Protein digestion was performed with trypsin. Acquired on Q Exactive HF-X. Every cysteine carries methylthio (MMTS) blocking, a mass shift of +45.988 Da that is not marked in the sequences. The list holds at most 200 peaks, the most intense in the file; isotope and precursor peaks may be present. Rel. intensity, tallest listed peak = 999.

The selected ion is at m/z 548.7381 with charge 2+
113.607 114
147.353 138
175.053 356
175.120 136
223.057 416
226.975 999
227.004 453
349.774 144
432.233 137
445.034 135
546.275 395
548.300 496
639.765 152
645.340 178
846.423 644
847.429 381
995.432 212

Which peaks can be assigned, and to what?
y1+ 175.120 | a2+ 223.057 | y3+ 432.233 | y4+ 546.275 | y5+ 645.340 | y7+ 846.423 | y7+ isotope 847.429 | y8+ 995.432

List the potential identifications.
TCSNVNWAR (99%)

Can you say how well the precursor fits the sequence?
Since the calculated m/z is 548.7368, the error works out to +2.4 ppm.

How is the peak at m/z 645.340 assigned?
The peak at m/z 645.340 is the ion y5+, which here means the last 5 residues (VNWAR), charge 1+.